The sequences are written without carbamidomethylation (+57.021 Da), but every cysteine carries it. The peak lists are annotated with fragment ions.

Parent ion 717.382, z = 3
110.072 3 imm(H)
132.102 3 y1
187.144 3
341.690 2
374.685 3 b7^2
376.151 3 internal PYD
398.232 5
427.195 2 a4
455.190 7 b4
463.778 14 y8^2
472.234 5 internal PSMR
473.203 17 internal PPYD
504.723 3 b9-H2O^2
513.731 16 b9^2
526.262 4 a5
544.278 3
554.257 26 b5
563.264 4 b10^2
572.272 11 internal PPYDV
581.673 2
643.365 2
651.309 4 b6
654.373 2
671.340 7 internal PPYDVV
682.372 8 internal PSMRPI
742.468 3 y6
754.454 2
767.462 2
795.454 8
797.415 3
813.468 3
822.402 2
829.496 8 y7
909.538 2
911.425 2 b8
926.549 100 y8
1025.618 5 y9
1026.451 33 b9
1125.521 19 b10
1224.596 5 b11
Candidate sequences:
1) STEHVPPYDVVPSMRPIIL (confidence 0.99)
Theoretical neutral mass: 2149.1242 Da
Cleavages seen: 11 of 18
Protein match: Voltage-dependent L-type calcium channel subunit beta-1 (CACNB1, Q02641)
Protein's organism: Homo sapiens
Measured neutral mass: 2149.124 Da
Order taken from the database: S1-H4, M14-I18

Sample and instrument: Species sampled: Homo sapiens. Fragmentation | HCD.